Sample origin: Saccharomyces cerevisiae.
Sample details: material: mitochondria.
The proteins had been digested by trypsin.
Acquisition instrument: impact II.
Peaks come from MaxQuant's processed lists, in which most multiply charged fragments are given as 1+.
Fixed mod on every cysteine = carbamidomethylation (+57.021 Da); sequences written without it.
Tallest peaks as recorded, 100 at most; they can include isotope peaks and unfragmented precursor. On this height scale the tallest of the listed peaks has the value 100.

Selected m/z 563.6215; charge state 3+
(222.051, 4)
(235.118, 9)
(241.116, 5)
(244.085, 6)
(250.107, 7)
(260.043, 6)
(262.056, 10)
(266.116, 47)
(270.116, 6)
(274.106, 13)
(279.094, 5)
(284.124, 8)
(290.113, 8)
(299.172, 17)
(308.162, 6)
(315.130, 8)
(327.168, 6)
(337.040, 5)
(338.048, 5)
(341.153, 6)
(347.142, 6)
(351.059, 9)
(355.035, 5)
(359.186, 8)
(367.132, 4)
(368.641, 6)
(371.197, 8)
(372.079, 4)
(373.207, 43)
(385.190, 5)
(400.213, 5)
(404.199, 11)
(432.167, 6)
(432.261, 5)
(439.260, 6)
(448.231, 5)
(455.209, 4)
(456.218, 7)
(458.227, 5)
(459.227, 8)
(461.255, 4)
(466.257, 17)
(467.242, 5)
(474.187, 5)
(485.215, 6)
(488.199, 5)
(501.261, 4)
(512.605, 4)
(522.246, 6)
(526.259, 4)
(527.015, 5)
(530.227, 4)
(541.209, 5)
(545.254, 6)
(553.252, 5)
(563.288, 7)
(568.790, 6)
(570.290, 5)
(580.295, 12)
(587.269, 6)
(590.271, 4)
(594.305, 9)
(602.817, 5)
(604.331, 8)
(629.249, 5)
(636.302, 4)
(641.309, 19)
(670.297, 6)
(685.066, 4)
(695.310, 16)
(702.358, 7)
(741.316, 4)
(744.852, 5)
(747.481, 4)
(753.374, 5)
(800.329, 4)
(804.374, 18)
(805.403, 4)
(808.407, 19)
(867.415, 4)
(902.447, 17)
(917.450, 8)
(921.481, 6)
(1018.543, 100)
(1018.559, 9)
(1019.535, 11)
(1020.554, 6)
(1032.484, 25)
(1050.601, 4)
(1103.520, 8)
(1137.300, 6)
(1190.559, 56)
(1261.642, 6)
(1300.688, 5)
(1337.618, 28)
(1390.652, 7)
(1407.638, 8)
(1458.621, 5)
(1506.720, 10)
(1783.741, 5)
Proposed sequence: IANEGWPILDNPHGR
Estimated confidence: firm, 99%
Not ruled out: none
Error: -0.2 ppm
Bonds covered: 8 of 14
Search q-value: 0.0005
Protein match: DnaJ protein homolog XDJ1 (XDJ1, P39102)
Position in protein: 350-364
Taxon: Saccharomyces cerevisiae
Precursor neutral mass: 1687.843 Da
Residues the ladder does not order: I1-N3, L9-D10, P12-R15
Fragment assignments:
466.257 y4
580.295 y5
808.407 y7
921.481 y8
461.255 y8++
1018.543 y9
602.817 y10++
1261.642 y11
299.172 b3
501.261 y9-NH3++
594.305 y10-NH3++
315.130 int(ANE)